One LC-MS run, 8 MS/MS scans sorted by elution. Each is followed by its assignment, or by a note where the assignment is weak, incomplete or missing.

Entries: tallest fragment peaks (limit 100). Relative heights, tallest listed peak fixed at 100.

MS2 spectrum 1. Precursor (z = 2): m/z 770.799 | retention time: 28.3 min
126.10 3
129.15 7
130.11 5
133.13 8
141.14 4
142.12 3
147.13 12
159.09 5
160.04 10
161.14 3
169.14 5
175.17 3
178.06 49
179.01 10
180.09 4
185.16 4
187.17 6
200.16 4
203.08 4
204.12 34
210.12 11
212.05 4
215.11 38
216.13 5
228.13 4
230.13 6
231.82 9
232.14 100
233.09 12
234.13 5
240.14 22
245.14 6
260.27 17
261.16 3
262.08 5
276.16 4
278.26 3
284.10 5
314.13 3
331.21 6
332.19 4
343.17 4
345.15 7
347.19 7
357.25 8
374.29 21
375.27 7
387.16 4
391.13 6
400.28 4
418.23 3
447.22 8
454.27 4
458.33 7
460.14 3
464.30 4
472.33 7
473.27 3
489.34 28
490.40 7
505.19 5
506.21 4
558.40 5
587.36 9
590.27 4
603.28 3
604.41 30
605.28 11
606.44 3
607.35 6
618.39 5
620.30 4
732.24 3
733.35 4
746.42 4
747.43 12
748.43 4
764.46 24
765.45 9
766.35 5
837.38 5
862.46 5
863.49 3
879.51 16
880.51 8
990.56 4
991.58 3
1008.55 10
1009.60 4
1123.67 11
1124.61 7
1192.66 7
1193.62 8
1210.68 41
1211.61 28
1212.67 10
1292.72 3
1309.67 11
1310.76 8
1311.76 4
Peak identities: y1 +K 147.13; y2 +L 260.27; y3 +N 374.29; y4 +D 489.34; y5 +N[Deamidated] 604.41; y6 +C[Carbamidomethyl] 764.46; y7 +D 879.51; y8 +E 1008.55; y9 +D 1123.67; y10 +S 1210.68; y11 +V 1309.67; b2 +AC[Carbamidomethyl] 232.14; b3 +V 331.21; b4 +S 418.23; y3-17 357.25; y4-17 472.33; y5-17 587.36; y6-18 746.42; y6-17 747.43; y7-17 862.46; y8-18 990.56; y10-18 1192.66; y10-17 1193.62; b4-18 400.28; a2 204.12; y3 isotope 375.27; y4 isotope 490.40; y5 isotope 605.28; y6-17 isotope 748.43; y6 isotope 765.45; y7-17 isotope 863.49; y7 isotope 880.51; y8 isotope 1009.60; y9 isotope 1124.61; y10 isotope 1211.61; y11 isotope 1310.76
Sequence: AC[Carbamidomethyl]VSDEDC[Carbamidomethyl]N[Deamidated]DNLK
How sure: 80%
Close rivals: AC[Carbamidomethyl]VSDEDC[Carbamidomethyl]NDN[Deamidated]LK - 15%

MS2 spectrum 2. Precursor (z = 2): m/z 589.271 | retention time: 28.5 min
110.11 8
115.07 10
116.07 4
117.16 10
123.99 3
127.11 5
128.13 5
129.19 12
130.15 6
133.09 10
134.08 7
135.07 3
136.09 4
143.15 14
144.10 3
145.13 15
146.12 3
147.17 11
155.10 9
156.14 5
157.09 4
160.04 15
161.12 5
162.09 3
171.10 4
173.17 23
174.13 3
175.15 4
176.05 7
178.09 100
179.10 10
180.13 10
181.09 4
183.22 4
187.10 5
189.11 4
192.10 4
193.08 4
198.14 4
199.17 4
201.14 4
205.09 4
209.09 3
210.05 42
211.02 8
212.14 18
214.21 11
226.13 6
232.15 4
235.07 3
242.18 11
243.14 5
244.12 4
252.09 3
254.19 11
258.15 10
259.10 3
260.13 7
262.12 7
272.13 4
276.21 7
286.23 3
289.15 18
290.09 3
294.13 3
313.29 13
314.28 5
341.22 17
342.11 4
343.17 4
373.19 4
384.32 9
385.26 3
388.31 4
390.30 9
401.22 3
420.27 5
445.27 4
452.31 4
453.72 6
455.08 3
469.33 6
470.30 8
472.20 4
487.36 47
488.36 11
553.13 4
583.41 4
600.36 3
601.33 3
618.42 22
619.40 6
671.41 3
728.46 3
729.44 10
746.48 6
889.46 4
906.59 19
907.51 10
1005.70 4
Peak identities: y1 +K 147.17; y2 +E 276.21; y3 +N 390.30; y4 +P 487.36; y5 +M 618.42; y6 +Q 746.48; y7 +C[Carbamidomethyl] 906.59; b2 +AT 173.17; y1-18 129.19; y2-18 258.15; y4-18 469.33; y4-17 470.30; y5-18 600.36; y5-17 601.33; y6-18 728.46; y6-17 729.44; y7-17 889.46; b2-18 155.10; b3-18 254.19; a2 145.13; y4 isotope 488.36; y5 isotope 619.40; y7 isotope 907.51
Sequence: ATVC[Carbamidomethyl]QMPNEK
How sure: 99%
Close rivals: none close
Chemical formula: C47H80N14O17S2; Bonds covered: 8 of 9

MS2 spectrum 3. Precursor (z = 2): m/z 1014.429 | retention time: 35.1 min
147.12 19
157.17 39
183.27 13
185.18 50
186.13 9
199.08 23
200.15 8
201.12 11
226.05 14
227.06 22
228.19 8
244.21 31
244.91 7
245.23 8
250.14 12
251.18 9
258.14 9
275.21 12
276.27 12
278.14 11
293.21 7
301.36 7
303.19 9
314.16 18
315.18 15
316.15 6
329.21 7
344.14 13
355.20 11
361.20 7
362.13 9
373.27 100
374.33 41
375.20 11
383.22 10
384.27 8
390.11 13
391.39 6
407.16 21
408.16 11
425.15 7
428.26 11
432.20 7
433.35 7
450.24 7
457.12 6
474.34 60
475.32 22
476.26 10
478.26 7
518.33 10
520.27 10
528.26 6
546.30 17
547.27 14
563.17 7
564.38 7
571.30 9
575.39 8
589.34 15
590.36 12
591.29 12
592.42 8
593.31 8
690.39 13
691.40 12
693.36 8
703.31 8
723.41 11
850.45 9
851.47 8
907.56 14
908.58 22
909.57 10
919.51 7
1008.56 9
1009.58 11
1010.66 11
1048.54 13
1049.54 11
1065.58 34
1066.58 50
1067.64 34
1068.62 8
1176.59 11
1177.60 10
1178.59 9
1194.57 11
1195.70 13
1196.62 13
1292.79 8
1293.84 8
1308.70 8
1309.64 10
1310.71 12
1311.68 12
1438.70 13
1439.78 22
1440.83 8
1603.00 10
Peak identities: y1 +K 147.12; y2 +E 276.27; y3 +P 373.27; y4 +T 474.34; y5 +D 589.34; y6 +T 690.39; y7 +C[Carbamidomethyl] 850.45; y8 +G 907.56; y9 +T 1008.56; y10 +G 1065.58; y11 +E 1194.57; y12 +N 1308.70; b2 +LA 185.18; b3 +E 314.16; b4 +N 428.26; b5 +Y 591.29; b13 1439.78; y5-18 571.30; y11-18 1176.59; b6-17 703.31; a2 157.17; y4 isotope 475.32; y11-18 isotope 1177.60; b13 isotope 1440.83
Sequence: LAENYENEGTGC[Carbamidomethyl]TDTPEK
How sure: 99%
Close rivals: none close
Chemical formula: C82H126N22O36S; Bonds covered: 16 of 17

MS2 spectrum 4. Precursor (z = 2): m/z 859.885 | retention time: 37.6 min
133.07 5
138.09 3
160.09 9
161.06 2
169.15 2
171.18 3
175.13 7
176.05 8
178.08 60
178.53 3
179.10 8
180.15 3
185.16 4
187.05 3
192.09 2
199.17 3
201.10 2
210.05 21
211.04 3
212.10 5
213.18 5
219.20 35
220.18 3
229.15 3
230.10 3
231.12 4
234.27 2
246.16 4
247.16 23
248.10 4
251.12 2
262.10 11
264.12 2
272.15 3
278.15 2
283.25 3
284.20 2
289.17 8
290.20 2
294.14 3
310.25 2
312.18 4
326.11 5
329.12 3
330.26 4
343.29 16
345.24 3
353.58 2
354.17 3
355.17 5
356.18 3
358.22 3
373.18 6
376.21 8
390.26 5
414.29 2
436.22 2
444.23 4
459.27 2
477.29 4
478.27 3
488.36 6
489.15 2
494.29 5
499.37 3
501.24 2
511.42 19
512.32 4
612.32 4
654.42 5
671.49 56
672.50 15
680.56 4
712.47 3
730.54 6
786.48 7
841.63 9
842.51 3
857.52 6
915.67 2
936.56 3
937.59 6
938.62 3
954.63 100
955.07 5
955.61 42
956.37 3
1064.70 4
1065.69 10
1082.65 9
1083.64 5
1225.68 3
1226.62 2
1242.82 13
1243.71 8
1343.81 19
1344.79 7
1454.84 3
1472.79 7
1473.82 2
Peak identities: y1 +R 175.13; y2 +A 246.16; y3 +P 343.29; y4 +A 414.29; y5 +P 511.42; y6 +C[Carbamidomethyl] 671.49; y8 +AD 857.52; y9 +P 954.63; y10 +Q 1082.65; y11 +C[Carbamidomethyl] 1242.82; y12 +T 1343.81; y13 +E 1472.79; b2 +FV 247.16; b3 +E 376.21; b4 +T 477.29; y6-17 654.42; y9-18 936.56; y9-17 937.59; y10-18 1064.70; y10-17 1065.69; y11-17 1225.68; y13-18 1454.84; b3-18 358.22; b4-18 459.27; b8-18 915.67; a2 219.20; y5 isotope 512.32; y6 isotope 672.50; y9-17 isotope 938.62; y10 isotope 1083.64; y11-17 isotope 1226.62; y11 isotope 1243.71; y12 isotope 1344.79
Sequence: FVETC[Carbamidomethyl]QPADC[Carbamidomethyl]PAPAR
How sure: 99%
Close rivals: none close
Chemical formula: C72H111N21O24S2; Bonds covered: 12 of 14

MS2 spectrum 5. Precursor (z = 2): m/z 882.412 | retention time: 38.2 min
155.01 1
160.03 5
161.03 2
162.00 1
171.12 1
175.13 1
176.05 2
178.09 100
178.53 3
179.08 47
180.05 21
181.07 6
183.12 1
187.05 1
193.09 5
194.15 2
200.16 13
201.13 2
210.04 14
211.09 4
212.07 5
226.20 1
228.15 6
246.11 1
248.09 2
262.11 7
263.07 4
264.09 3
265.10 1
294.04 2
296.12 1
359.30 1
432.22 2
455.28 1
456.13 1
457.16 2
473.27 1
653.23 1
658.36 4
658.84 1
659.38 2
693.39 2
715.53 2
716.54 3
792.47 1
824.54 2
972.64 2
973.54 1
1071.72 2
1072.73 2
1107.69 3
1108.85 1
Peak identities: y5 658.36; y7 +WK 972.64; y8 +V 1071.72; a1 193.09; y7 isotope 973.54; y8 isotope 1072.73
Sequence: [Carbamidomethyl]-YNDKDVWKPEPC[Carbamidomethyl]R
How sure: 35%
Close rivals: none close

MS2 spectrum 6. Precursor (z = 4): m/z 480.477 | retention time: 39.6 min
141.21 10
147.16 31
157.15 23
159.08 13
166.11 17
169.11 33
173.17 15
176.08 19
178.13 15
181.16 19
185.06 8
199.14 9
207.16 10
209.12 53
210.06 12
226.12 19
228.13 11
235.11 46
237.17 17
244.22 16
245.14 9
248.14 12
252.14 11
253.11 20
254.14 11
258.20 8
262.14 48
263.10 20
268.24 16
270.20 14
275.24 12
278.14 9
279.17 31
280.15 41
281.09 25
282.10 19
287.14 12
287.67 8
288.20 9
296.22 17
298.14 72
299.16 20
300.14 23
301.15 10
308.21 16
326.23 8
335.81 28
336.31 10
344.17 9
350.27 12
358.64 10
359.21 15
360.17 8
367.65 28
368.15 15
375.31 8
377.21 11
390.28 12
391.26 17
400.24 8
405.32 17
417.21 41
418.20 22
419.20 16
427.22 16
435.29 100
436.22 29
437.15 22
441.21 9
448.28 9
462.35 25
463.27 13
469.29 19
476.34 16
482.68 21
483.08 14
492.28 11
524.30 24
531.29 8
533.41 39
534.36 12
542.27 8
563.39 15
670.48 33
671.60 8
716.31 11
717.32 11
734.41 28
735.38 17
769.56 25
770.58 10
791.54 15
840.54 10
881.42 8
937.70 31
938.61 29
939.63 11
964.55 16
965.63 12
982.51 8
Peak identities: y1 +K 147.16; y2 +D 262.14; y3 +L 375.31; y4 +S 462.35; y5 +A 533.41; y6 +H 670.48; y7 +V 769.56; y8 +A 840.54; y9 +P 937.70; y9^2+ 469.29; b2 +C[Carbamidomethyl]H 298.14; b3 +H 435.29; b6 +PSD 734.41; b7 +F 881.42; b8 +T 982.51; y2-18 244.22; b2-18 280.15; b9-18^2+ 531.29; a2 270.20; b3-18 or b11^3+ 417.21; b3 isotope 436.22; y5 isotope 534.36; y6 isotope 671.60; b6 isotope 735.38; y7 isotope 770.58
Sequence: C[Carbamidomethyl]HHPSDFTPAVHASLDK
How sure: 99%
Close rivals: none close
Chemical formula: C83H123N25O26S; Bonds covered: 13 of 16

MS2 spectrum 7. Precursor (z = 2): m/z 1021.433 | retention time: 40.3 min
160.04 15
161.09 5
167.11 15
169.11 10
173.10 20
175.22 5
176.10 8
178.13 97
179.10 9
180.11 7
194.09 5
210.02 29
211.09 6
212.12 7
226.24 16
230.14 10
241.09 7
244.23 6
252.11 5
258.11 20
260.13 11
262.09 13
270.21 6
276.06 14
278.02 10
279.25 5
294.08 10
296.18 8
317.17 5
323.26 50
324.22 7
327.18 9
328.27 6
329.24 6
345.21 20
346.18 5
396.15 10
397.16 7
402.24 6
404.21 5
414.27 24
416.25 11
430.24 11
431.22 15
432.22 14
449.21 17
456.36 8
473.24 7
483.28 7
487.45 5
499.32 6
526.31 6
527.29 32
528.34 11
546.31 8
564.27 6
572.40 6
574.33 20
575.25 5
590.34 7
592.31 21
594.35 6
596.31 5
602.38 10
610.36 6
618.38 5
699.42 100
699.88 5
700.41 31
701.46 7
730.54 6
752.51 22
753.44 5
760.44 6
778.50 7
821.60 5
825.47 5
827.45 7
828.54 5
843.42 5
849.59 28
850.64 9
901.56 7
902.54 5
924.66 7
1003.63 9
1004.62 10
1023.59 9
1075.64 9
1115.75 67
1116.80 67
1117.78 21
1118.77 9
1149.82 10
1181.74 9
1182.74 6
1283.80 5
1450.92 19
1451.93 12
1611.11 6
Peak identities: y2 +PG 173.10; y3 +A 244.23; y6 +PTC[Carbamidomethyl] 602.38; y7 +P 699.42; y8 +K 827.45; y9 +P 924.66; y11 +C[Carbamidomethyl]P 1181.74; y14 +PAT 1450.92; y16^2+ +SC[Carbamidomethyl] 849.59; b2 +C[Carbamidomethyl]P 258.11; b3 +S 345.21; b5 +SC[Carbamidomethyl] 592.31; b7 +PA 760.44; y3-18 226.24; y10-17 1004.62; b3-18 327.18; b4-18 414.27; b5-18 574.33; b8-18 843.42; a2 230.14; a3 317.17; a5 564.27; y10-18 or b9-18 1003.63; b5-18 isotope 575.25; y8 isotope 828.54; y11 isotope 1182.74; y14 isotope 1451.93
Sequence: C[Carbamidomethyl]PSSC[Carbamidomethyl]PATC[Carbamidomethyl]PPKPPTC[Carbamidomethyl]APG
How sure: 99%
Close rivals: none close
Chemical formula: C83H132N24O28S4; Bonds covered: 11 of 18

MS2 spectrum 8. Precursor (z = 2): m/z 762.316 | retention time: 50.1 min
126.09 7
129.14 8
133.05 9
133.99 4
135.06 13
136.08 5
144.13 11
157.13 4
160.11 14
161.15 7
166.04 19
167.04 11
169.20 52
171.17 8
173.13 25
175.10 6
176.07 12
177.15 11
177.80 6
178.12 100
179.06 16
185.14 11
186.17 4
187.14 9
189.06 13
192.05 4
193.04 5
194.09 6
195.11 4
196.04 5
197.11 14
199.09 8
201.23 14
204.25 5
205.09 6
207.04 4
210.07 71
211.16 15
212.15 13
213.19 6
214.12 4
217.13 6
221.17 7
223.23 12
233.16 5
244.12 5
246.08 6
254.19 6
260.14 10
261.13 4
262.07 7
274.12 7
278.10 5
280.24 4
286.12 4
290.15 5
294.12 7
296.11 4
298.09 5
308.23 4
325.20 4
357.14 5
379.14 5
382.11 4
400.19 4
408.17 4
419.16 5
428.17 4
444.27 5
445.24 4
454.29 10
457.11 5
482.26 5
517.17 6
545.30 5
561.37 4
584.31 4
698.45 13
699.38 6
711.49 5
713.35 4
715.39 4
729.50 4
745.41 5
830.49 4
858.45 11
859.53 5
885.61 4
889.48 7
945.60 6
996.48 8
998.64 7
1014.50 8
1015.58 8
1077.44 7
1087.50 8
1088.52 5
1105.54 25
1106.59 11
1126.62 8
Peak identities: y1 +F 166.04; y2 +G 223.23; b2 +DT 217.13; b7 698.45; b8 +C[Carbamidomethyl] 858.45; b10 +SC[Carbamidomethyl] 1105.54; b2-18 199.09; b3-18 286.12; b5-18 444.27; b10-18 1087.50; a2 189.06; a8 830.49; b7 isotope 699.38; b8 isotope 859.53; b10-18 isotope 1088.52; b10 isotope 1106.59
Sequence: DTSTGVHC[Carbamidomethyl]SC[Carbamidomethyl]PVGF
How sure: 90%
Close rivals: none close
Chemical formula: C62H94N18O23S2; Bonds covered: 6 of 13

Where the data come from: Proteolysis was carried out with trypsin. Dissociation method: HCD. Expect fragment mass errors of up to 0.5 m/z.